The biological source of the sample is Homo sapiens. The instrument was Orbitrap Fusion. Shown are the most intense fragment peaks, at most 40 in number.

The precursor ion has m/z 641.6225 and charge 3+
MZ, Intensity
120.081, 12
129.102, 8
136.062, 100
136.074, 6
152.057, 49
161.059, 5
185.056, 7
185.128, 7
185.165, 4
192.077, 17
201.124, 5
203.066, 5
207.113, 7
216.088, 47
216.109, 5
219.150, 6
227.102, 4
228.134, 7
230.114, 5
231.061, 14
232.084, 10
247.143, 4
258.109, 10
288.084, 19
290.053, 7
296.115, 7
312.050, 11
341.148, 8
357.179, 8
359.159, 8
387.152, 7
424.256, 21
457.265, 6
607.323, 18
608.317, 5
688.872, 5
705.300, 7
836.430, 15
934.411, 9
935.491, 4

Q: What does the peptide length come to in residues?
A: The peptide is 17 residues long.

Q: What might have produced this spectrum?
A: DDGVFVQEVTQNS(+79.97)PAAR(+10.01)
Probability: 0.99

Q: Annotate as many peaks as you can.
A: 120.081: imm F; 185.128: y1; 203.066: a2; 231.061: b2; 247.143: y5-H3PO4++; 288.084: b3; 357.179: int(VQE); 359.159: a4; 387.152: b4; 424.256: y4; 607.323: y6-H3PO4; 608.317: y6-H3PO4 M+1; 705.300: y6; 836.430: y8-H3PO4; 934.411: y8; 935.491: y9-H3PO4

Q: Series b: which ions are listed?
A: b2, b3 and b4.

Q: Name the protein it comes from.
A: Neuroblast differentiation-associated protein AHNAK (AHNAK, Q09666), residues 29 to 45.

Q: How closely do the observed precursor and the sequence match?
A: That is an error of +0.5 ppm, since the calculated m/z is 641.6222.

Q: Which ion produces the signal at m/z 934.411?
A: It is y8 at m/z 934.411: the last 8 residues (TQNSPAAR), charge 1+.